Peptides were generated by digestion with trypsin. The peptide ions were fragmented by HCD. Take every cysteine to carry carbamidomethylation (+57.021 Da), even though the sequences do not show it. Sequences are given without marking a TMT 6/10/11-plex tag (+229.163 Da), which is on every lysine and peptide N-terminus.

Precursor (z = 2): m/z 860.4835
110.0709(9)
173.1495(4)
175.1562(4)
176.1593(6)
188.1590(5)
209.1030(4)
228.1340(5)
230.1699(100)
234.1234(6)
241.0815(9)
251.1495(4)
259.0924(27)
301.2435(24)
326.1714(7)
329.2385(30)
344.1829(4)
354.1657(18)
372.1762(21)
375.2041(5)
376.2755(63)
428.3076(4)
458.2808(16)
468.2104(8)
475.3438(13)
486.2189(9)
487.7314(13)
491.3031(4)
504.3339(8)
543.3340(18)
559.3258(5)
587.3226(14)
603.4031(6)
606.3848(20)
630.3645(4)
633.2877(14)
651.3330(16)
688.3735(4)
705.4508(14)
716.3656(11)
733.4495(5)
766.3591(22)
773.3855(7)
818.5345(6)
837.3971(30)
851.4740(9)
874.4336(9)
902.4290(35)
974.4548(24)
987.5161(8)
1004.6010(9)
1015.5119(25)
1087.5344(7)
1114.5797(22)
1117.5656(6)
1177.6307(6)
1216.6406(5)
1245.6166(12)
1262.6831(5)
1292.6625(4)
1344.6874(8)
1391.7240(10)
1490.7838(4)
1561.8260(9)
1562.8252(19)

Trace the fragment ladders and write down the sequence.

A precursor at m/z 860.4835 with charge 2+ means a neutral mass of 1718.952 Da.

y ladder, read from the C-terminal end, beginning with water plus a proton (19.018):
y1 376.2755: +357.2577 = K(+229.16)
y2 475.3438: +99.0683 = V
y3 606.3848: +131.0410 = M
y4 705.4508: +99.0660 = V
y5 818.5345: +113.0837 = L/I
y ion 1004.6010: +186.0665 = a gap that fits W, or A + D, or E + G (order open)
y ion 1262.6831: +258.0821 = maybe E + E
y ion 1391.7240: +129.0409 = E
Last y ion to MH+: 328.24 = V with the terminal +229.16

b series | from N-terminus | start H+ (1.007):
b1 329.2385: +328.2312 = V with the terminal +229.16
b2 458.2808: +129.0423 = E
b3 587.3226: +129.0418 = E
b4 716.3656: +129.0430 = E
b5 773.3855: +57.0199 = G
b6 902.4290: +129.0435 = E
b7 1015.5119: +113.0829 = L/I
b8 1114.5797: +99.0678 = V
b9 1245.6166: +131.0369 = M
b10 1344.6874: +99.0708 = V
From: last b ion; to: whole peptide (MH+ - H2O); difference: 357.26 = K(+229.16)

The peptide matched here is VEEEGEIVMVK; its mass is calculated as 1718.953 Da. Caveat: nothing in these steps tells L from I.

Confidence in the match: very high, 99%
Peaks accounted for:
230.1699 → tag ion
376.2755 → y1
902.4290 → b6
329.2385 → b1
259.0924 → int(EE)
1015.5119 → b7
301.2435 → a1
1114.5797 → b8
606.3848 → y3
458.2808 → b2
587.3226 → b3
705.4508 → y4
475.3438 → y2
1245.6166 → b9
716.3656 → b4
1391.7240 → y10
851.4740 → precursor-H2O++
241.0815 → int(EE-H2O)
874.4336 → a6
1004.6010 → y7
987.5161 → a7
1344.6874 → b10
773.3855 → b5
818.5345 → y5
559.3258 → a3
1262.6831 → y9
688.3735 → a4